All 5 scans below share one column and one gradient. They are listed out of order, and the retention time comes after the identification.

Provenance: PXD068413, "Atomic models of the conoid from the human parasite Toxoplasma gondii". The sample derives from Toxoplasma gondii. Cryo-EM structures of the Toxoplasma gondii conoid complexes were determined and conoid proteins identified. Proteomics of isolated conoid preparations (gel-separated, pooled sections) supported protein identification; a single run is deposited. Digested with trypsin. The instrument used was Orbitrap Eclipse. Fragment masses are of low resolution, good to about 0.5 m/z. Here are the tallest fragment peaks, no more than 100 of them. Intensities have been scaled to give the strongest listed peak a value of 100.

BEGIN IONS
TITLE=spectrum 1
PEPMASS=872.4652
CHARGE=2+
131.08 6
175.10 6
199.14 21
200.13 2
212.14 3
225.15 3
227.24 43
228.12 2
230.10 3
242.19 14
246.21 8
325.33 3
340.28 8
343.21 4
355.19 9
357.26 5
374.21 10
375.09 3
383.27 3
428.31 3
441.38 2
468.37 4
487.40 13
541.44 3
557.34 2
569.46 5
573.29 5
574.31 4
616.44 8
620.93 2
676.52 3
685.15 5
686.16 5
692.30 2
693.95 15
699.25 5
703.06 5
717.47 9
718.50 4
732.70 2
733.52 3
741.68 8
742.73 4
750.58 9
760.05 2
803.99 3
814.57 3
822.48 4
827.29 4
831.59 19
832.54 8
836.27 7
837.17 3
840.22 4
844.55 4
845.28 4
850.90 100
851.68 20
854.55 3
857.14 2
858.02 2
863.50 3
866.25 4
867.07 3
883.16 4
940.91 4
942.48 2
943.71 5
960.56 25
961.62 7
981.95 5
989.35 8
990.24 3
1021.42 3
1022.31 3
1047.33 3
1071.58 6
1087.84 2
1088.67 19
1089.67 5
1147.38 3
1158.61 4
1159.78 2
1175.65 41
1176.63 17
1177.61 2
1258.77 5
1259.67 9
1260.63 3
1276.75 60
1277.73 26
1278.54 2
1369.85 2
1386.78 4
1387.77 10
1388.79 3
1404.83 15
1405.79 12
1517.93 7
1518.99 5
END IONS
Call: LLLQTSQENTELQAR
Match confidence: 0.99
Annotation: 175.10 y1; 199.14 a2; 227.24 b2; 246.21 y2; 340.28 b3; 357.26 y3-NH3; 374.21 y3; 375.09 y3 isotope; 468.37 b4; 487.40 y4; 541.44 a5; 569.46 b5; 616.44 y5; 693.95 y12-H2O++; 717.47 y6; 718.50 y6 isotope; 750.58 y13-H2O++; 814.57 y7-NH3; 831.59 y7; 832.54 y7 isotope; 942.48 y8-H2O; 960.56 y8; 961.62 y8 isotope; 1071.58 y9-NH3; 1088.67 y9; 1089.67 y9 isotope; 1158.61 y10-NH3; 1159.78 y10-NH3 isotope; 1175.65 y10; 1176.63 y10 isotope; 1258.77 y11-H2O; 1259.67 y11-NH3; 1260.63 y11-NH3 isotope; 1276.75 y11; 1277.73 y11 isotope; 1386.78 y12-H2O; 1387.77 y12-NH3; 1388.79 y12-NH3 isotope; 1404.83 y12; 1405.79 y12 isotope; 1517.93 y13; 1518.99 y13 isotope
RT: 51.6 min

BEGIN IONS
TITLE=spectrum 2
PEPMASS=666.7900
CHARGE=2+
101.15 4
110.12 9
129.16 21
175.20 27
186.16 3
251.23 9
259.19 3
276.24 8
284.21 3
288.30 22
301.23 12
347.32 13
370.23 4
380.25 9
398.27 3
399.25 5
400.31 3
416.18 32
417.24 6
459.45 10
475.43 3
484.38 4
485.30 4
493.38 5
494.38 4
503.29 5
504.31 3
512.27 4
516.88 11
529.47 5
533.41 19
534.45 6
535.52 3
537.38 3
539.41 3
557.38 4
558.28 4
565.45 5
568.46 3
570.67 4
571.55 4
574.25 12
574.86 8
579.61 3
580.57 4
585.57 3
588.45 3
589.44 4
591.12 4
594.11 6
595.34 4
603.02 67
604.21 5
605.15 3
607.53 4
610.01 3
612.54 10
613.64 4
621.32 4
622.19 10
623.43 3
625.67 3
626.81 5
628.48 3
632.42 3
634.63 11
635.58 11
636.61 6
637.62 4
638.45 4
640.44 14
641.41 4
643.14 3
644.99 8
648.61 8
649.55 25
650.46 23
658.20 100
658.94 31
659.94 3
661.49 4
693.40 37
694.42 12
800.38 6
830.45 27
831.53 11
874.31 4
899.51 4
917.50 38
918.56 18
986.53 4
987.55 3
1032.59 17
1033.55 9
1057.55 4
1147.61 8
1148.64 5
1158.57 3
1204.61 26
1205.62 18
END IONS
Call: KGDDSHC[Carbamidomethyl]WATR
Match confidence: 0.99
Annotation: 101.15 a1; 110.12 imm. H; 175.20 y1; 186.16 b2; 259.19 y2-NH3; 276.24 y2; 284.21 b3-NH3; 301.23 b3; 347.32 y3; 398.27 b4-H2O; 399.25 b4-NH3; 416.18 b4; 417.24 b4 isotope; 459.45 y7++; 503.29 b5; 516.88 y8++; 533.41 y4; 534.45 y4 isotope; 574.25 y9++; 603.02 y10++; 640.44 b6; 641.41 b6 isotope; 658.20 p-H2O++; 693.40 y5; 694.42 y5 isotope; 800.38 b7; 830.45 y6; 831.53 y6 isotope; 899.51 y7-H2O; 917.50 y7; 918.56 y7 isotope; 986.53 b8; 1032.59 y8; 1033.55 y8 isotope; 1057.55 b9; 1147.61 y9; 1148.64 y9 isotope; 1158.57 b10; 1204.61 y10; 1205.62 y10 isotope
RT: 12.6 min

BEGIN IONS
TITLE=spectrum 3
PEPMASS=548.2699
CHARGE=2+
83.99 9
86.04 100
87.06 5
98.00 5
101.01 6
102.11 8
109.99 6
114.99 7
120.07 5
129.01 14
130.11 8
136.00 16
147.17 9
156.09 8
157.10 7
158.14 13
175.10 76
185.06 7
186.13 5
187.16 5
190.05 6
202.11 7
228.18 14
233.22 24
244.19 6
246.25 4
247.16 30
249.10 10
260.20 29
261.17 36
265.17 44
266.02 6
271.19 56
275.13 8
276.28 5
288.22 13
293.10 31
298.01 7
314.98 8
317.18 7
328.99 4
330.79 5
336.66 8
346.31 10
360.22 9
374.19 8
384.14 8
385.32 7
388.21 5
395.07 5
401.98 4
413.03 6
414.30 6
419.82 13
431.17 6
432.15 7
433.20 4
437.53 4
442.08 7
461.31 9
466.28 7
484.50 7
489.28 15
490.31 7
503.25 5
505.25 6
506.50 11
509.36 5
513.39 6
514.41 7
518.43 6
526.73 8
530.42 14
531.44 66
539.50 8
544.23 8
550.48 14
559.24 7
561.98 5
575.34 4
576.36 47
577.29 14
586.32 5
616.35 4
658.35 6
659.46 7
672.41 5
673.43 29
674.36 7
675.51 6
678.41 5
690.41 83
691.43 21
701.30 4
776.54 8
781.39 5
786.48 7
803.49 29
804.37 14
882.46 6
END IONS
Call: EYINSGGDLK
Match confidence: 0.99
Annotation: 86.04 imm. L/I; 102.11 a1; 136.00 imm. Y; 147.17 y1; 260.20 y2; 265.17 a2; 275.13 b2-H2O; 293.10 b2; 388.21 b3-H2O; 414.30 y4-H2O; 489.28 y5; 503.25 b4-NH3; 576.36 y6; 577.29 y6 isotope; 672.41 y7-H2O; 690.41 y7; 691.43 y7 isotope; 803.49 y8; 804.37 y8 isotope
RT: 23.9 min

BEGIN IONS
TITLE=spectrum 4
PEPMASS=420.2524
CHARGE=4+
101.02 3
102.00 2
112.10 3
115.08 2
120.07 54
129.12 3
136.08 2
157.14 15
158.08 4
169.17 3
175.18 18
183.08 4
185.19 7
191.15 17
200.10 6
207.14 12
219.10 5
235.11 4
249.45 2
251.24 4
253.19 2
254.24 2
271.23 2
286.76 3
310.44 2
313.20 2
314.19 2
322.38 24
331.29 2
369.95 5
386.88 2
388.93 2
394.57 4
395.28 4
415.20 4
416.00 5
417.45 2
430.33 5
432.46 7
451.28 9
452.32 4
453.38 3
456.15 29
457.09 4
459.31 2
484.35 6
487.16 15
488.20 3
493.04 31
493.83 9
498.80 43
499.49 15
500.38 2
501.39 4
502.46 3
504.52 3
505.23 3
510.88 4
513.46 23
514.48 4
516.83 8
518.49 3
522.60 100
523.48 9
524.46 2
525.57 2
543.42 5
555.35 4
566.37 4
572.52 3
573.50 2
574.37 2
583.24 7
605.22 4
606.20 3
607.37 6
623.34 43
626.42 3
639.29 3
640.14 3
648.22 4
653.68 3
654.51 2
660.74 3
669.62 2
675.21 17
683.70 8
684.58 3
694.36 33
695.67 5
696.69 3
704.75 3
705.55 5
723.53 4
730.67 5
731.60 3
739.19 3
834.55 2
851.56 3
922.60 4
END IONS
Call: IAQALRPVGEAAAVRR
Match confidence: 0.99
Annotation: 175.18 y1; 185.19 b2; 322.38 y6++; 331.29 y2; 430.33 y3; 456.15 y13+++ or y9-H2O++; 498.80 y14+++; 501.39 y4; 513.46 y10++; 522.60 y15+++
RT: 26.3 min

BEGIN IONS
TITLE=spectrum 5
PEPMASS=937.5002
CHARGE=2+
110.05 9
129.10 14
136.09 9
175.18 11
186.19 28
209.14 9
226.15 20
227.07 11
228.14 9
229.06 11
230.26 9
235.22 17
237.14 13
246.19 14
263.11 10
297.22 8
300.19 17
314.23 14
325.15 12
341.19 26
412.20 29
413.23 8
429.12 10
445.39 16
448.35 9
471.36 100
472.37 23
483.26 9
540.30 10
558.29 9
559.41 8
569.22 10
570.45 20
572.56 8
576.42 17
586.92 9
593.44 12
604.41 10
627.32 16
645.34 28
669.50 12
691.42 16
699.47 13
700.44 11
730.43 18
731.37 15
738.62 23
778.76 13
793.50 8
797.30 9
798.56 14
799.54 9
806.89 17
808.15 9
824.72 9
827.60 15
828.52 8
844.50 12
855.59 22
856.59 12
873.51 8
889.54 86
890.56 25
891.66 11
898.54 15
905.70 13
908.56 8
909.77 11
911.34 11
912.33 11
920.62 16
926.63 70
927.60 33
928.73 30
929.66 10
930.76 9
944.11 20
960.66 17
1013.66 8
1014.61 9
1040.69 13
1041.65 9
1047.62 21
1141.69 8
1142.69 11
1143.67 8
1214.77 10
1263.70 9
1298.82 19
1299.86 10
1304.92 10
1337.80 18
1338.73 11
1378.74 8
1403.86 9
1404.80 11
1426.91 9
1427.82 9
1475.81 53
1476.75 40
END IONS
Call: YVGKQEEIEVEVPQVK
Match confidence: 0.99
Annotation: 129.10 y1-H2O; 235.22 a2; 246.19 y2; 263.11 b2; 448.35 b4; 471.36 y4; 472.37 y4 isotope; 558.29 b5-H2O; 570.45 y5; 576.42 b5; 699.47 y6; 798.56 y7; 927.60 y8; 1040.69 y9; 1041.65 y9 isotope; 1298.82 y11; 1299.86 y11 isotope; 1403.86 b12; 1426.91 y12; 1427.82 y12 isotope
RT: 52.0 min